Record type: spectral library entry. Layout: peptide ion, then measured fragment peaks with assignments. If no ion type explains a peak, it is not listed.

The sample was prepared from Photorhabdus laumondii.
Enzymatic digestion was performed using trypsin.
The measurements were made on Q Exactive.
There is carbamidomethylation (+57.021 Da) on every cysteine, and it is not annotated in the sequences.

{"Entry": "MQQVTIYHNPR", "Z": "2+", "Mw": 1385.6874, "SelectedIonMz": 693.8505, "productMz": [101.0715, 104.0534, 136.0759, 175.1191, 200.1394, 228.1349, 243.0799, 257.1244, 260.1065, 272.1718, 371.1382, 386.2148, 388.1651, 487.2331, 523.2745, 555.2922, 555.7919, 564.3078, 619.3263, 619.8207, 684.8499, 685.3423, 686.3373, 799.4215, 900.4691, 999.5378, 1110.5748, 1127.5963], "rel_int": [21, 51, 7, 12, 10, 7, 15, 11, 66, 26, 9, 19, 54, 11, 27, 16, 20, 17, 12, 20, 8, 8, 54, 30, 100, 49, 10, 53], "assignment": ["immonium Q", "immonium M", "immonium Y", "y(1)", "internal QV-28", "internal QV", "b(2)-17", "internal QQ", "b(2)", "y(2)", "b(3)-17", "y(3)", "b(3)", "b(4)", "y(4)", "y(9)-18^2", "y(9)-17^2", "y(9)^2", "y(10)-18^2", "y(10)-17^2", "p-18^2", "p-17^2", "y(5)", "y(6)", "y(7)", "y(8)", "y(9)-17", "y(9)"]}
Conf.: confident